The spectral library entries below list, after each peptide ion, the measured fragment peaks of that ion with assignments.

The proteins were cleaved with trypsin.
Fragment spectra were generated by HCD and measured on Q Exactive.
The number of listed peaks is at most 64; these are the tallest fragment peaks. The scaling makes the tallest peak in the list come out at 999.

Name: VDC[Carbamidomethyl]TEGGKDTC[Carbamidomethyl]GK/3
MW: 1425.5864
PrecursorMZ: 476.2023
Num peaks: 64
102.055 44 imm E
112.087 71
115.087 32
119.055 34
129.066 32
129.102 148 y1-18
130.086 54 y1-17
133.043 97 imm C(cam)
133.061 149
140.082 44
147.113 62 y1
157.109 125
157.134 28
159.076 27
167.055 41
169.097 90
171.076 32
175.119 26
186.124 35 y2-18
187.108 87 a2
203.102 34
204.134 78 y2
215.103 45 b2
217.134 50
231.098 37
234.091 39
239.095 32
244.075 36
245.128 28
248.070 24
259.039 26
259.155 144
262.086 30
268.093 40
276.065 115
286.103 75
287.150 74
304.177 59
320.124 26
344.172 49
359.102 24
361.199 149
364.165 83 y3
378.225 160
387.214 318
404.241 999
411.692 45 y8^2
417.177 60
459.199 436
465.213 104 y4
467.207 46 y9-18^2
493.839 53
517.732 29 y10-18^2
526.738 95 y10^2
580.239 99 y5
593.289 32
606.754 44 y11^2
664.266 50 y12^2
765.354 50 y7
804.365 30 y8-18
822.378 187 y8
933.411 38 y9-18
951.420 84 y9
1052.466 100 y10
Assignment confidence: confident

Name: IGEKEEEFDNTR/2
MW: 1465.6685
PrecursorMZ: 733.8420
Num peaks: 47
101.154 53
102.056 67 imm E
116.594 55
123.202 64
129.103 999
129.242 55
136.075 56
143.118 318 a2
147.113 72
171.113 491 b2
175.119 125 y1
180.781 65
201.087 110
205.734 52
213.124 75
216.098 87 int(NT)
222.124 81
234.079 56
240.134 565 int(EK-18)
258.146 85 int(EK)
276.167 82 y2
300.155 75 b3
351.165 67
369.180 59
373.137 74
390.209 534 y3
416.053 58
424.831 64
458.224 78
501.191 68
505.236 218 y4
539.284 74 b5-18
575.760 88 y9-17^2
575.956 64
584.269 260 y9^2
617.952 68
651.325 70
652.305 241 y5
716.326 136
781.348 252 y6
909.401 126
910.392 490 y7
1021.423 248 y8-18
1038.445 170
1039.433 739 y8
1167.528 186 y9
1296.561 109 y10
Assignment confidence: confident

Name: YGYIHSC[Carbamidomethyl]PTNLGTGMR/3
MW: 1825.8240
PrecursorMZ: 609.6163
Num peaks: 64
129.103 76
130.086 33
136.076 999 imm Y
147.044 38
148.076 43
158.093 56 y1-17
171.113 56 int(LG)
175.119 181 y1
181.098 35
193.097 85 a2
198.088 30
200.139 50
221.092 98 b2
225.098 89 int(HS)
251.150 54 int(IH)
271.140 33
289.133 37 y2-17
295.140 30 int(PTN-18)
313.132 32
313.151 50 int(PTN)
346.153 73 y3-17
363.182 75 y3
384.155 85 b3
385.128 31 int(HSC[Carbamidomethyl])
414.213 53 int(YIH)
442.187 41
464.228 95 y4
471.236 72 int(GYIH)
486.213 34
503.239 39 y5-18
504.224 31 y5-17
521.251 720 y5
531.234 30 b9-18^2
558.266 34
606.302 48 a5
634.297 40 b5
634.339 232 y6
644.319 36
661.279 33
700.288 38
718.296 64
721.331 53 b6
730.373 37 y7-18
731.348 69 y7-17
734.869 40
748.377 258 y7
786.362 31
827.922 47
832.395 42 y15^2
849.426 72 y8
853.362 32 a7
857.398 39
863.349 42 b7-18
881.360 102 b7
898.388 39
929.448 70 y9-17
946.477 130 y9
1061.450 31 b9-18
1089.490 40 y10-17
1106.509 63 y10
1175.539 39 y11-18
1176.515 65 y11-17
1193.536 121 y11
1330.601 35 y12
Assignment confidence: confident